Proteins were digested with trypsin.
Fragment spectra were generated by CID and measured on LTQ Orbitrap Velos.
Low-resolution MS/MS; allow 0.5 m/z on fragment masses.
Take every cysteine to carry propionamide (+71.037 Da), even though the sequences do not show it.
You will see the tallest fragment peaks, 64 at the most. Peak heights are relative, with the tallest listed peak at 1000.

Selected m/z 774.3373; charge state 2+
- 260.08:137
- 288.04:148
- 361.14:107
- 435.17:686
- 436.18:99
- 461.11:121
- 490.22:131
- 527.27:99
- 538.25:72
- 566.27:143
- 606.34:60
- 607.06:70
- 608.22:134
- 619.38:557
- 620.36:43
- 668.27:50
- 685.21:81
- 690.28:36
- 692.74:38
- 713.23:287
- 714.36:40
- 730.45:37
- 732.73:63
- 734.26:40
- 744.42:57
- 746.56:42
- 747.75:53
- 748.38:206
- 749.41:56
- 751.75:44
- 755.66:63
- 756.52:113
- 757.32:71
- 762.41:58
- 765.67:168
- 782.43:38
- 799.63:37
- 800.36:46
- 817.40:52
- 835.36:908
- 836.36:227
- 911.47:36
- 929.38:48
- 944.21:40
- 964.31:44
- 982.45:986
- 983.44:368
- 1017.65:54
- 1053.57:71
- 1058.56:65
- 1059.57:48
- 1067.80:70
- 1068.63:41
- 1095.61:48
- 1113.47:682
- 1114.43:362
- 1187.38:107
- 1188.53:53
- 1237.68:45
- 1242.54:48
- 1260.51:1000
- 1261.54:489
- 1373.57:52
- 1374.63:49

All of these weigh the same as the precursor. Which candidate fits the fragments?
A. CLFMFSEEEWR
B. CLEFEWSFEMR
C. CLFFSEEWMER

Final answer: A, CLFMFSEEEWR.

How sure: very strong, 99%
Interpreted peaks: 260.08 = a2 | 288.04 = b2 | 361.14 = y2 | 435.17 = b3 | 436.18 = b3 M+1 | 490.22 = y3 | 538.25 = a4 | 566.27 = b4 | 619.38 = y4 | 620.36 = y4 M+1 | 685.21 = a5 | 713.23 = b5 | 714.36 = b5 M+1 | 748.38 = y5 | 749.41 = y5 M+1 | 782.43 = b6-H2O | 800.36 = b6 | 817.40 = y6-H2O | 835.36 = y6 | 836.36 = y6 M+1 | 911.47 = b7-H2O | 929.38 = b7 | 964.31 = y7-H2O | 982.45 = y7 | 983.44 = y7 M+1 | 1058.56 = b8 | 1059.57 = b8 M+1 | 1113.47 = y8 | 1114.43 = y8 M+1 | 1187.38 = b9 | 1188.53 = b9 M+1 | 1242.54 = y9-H2O | 1260.51 = y9 | 1261.54 = y9 M+1